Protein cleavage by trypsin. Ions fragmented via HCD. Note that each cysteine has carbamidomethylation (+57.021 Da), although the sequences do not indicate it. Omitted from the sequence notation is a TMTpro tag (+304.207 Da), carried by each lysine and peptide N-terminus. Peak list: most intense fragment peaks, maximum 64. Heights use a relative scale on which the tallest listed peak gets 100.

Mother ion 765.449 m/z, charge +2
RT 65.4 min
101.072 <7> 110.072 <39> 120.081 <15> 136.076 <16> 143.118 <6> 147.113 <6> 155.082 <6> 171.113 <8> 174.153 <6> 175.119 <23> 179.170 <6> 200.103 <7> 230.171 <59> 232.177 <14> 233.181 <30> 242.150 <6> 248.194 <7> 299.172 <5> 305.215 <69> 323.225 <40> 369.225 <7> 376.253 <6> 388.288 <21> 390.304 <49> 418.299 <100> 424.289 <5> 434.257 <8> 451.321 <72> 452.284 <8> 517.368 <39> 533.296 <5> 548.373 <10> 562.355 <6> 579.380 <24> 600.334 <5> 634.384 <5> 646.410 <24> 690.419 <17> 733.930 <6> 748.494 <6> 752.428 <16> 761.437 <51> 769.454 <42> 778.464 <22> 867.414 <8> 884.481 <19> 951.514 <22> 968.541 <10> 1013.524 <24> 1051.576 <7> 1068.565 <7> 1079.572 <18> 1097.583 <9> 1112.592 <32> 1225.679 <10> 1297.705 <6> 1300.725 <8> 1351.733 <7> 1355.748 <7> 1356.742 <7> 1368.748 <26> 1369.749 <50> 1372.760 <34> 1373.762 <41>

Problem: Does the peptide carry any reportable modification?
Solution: Yes - oxidation to kynurenine on W5.

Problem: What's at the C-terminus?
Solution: Lysine (K)

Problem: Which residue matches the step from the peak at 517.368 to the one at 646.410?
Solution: A difference of 129.042 is observed; it matches glutamate (E), residue mass 129.043.

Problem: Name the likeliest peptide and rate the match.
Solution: IVEDW[+3.9949]QK (confidence 90%)

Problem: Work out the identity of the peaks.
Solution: imm. Q at 101.072, tag ion at 305.215, a1 at 390.304, b1 at 418.299, y1 at 451.321, b2 at 517.368, y2-NH3 at 562.355, y2 at 579.380, b3 at 646.410, y3-NH3 at 752.428, b4 at 761.437, y3 at 769.454, y4 at 884.481, b5 at 951.514, y5 at 1013.524, a6 at 1051.576, b6 at 1079.572, y6 at 1112.592

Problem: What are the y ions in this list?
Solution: y1, y2, y3, y4, y5 and y6.